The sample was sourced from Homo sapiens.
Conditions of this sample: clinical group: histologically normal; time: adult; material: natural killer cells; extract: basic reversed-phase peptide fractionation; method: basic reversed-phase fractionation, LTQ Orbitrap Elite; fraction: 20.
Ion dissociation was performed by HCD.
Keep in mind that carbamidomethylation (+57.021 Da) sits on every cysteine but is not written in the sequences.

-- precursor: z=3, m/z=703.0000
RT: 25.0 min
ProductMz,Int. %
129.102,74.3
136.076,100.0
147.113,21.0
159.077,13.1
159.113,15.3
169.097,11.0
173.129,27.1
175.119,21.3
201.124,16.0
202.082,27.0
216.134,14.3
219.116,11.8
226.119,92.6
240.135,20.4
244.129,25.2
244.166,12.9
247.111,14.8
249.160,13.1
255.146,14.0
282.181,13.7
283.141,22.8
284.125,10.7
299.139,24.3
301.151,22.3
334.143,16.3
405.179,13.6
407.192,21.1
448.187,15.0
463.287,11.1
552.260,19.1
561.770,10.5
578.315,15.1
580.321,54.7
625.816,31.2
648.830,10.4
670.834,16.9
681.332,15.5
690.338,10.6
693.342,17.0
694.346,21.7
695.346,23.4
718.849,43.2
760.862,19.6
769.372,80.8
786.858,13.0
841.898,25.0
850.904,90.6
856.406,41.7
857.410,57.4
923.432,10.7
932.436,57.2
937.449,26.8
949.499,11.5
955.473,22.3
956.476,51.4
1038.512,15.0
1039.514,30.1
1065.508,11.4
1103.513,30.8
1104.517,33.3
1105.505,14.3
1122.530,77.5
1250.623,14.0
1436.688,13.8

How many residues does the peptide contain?
Length: 18 residues.

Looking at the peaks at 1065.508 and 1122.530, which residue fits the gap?
Gap: 57.022 | Match: glycine (G) | Residue mass: 57.021

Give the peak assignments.
147.113  y1 +K
580.321  y5
695.346  y6 +D
937.449  y8 +NQ
1065.508  y9 +Q
1122.530  y10 +G
561.770  y10++
1250.623  y11 +K
625.816  y11++
690.338  y12++ +E
1436.688  y13 +G
718.849  y13++
769.372  y14++ +T
850.904  y15++ +Y
932.436  y16++ +Y
244.129  b2 +(+43.01)-SL
407.192  b3 +Y
129.102  y1-H2O
1104.517  y10-H2O
1105.505  y10-NH3
681.332  y12-H2O++
760.862  y14-NH3++
841.898  y15-H2O++
923.432  y16-H2O++
226.119  b2-H2O
216.134  a2
159.077  int TG
136.076  Imm-Y

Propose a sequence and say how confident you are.
(+43.01)-SLYYTGEKGQNQDYRGGK (prob. 99%)

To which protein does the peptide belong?
Nucleolin (NCL, P19338), residues 460 to 477.

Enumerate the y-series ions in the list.
y1, y5, y6, y8, y9, y10, y11, y12, y13, y14, y15 and y16.

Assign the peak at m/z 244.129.
Peak at m/z 244.129, assigned b2: the first 2 residues (SL), charge 1+.

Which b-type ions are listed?
b2 and b3.